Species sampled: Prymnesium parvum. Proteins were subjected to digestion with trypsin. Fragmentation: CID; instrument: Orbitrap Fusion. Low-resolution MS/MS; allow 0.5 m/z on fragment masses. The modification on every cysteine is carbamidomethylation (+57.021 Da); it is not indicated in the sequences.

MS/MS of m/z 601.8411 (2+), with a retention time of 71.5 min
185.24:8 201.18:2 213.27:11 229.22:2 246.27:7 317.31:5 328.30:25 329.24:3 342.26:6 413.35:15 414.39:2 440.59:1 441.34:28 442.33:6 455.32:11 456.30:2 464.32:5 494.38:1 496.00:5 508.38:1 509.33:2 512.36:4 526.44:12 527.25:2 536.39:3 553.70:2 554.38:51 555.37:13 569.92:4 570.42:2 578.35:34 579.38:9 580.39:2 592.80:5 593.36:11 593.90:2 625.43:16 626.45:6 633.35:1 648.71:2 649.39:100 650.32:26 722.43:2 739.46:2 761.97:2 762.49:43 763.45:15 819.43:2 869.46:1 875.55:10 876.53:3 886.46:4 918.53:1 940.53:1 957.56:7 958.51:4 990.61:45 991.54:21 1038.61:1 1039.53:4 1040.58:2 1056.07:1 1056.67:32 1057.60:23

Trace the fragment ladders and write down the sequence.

Precursor m/z 601.8411 at 2+ works out to 1201.668 Da neutral mass.

For the y series, read from the C-terminus and start from water plus a proton (19.018):
y2 246.27: +227.25 = a gap (could be A + R, or K/Q + V, or L/I + N, in either order)
y3 317.31: +71.04 = A
y4 464.32: +147.01 = a mass that would fit F, or M(+15.99)
y5 578.35: +114.03 = N
y6 649.39: +71.04 = A
y7 762.49: +113.10 = L/I
y8 875.55: +113.06 = L/I
y9 990.61: +115.06 = D
Interval from the last y ion to the full peptide (MH+): 212.06 = a gap (could be D + P, or L/I + V, in either order)

b series from the N-terminal end, starting value H+ (1.007):
b2 213.27: +212.26 = a gap (could be D + P, or L/I + V, in either order)
b3 328.30: +115.03 = D
b4 441.34: +113.04 = L/I
b5 554.38: +113.04 = L/I
b6 625.43: +71.05 = A
b7 739.46: +114.03 = N
b8 886.46: +147.00 = a mass that would fit F, or M(+15.99)
b9 957.56: +71.10 = A
b10 1056.67: +99.11 = V
Last b -> MH+ - H2O (whole peptide): 127.99 = K/Q

That gives <gap 212.26>DLLAN<gap 147.00>AV(K/Q); these steps do not settle the rest. Each L may be isoleucine.

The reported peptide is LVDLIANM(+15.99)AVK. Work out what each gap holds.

LV weighs 212.152, for the gap of 212.26.
M(+15.99) weighs 147.035, for the gap of 147.00.
The peptide's calculated mass is 1201.674 Da.

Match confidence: 0.99
Peak assignments: a2 = 185.24, b2 = 213.27, y2 = 246.27, y3 = 317.31, b3 = 328.30, a4 = 413.35, b4 = 441.34, b4 iso1 = 442.33, y4 = 464.32, y9^2 = 496.00, a5 = 526.44, b5-H2O = 536.39, b5 = 554.38, b5 iso1 = 555.37, y5 = 578.35, y5 iso1 = 579.38, prec-H2O^2 = 592.80, b6 = 625.43, b6 iso1 = 626.45, y6 = 649.39, y6 iso1 = 650.32, b7 = 739.46, y7 = 762.49, y7 iso1 = 763.45, y8 = 875.55, y8 iso1 = 876.53, b8 = 886.46, b9 = 957.56, b9 iso1 = 958.51, y9 = 990.61, y9 iso1 = 991.54, b10-NH3 = 1039.53, b10-NH3 iso1 = 1040.58, b10 = 1056.67, b10 iso1 = 1057.60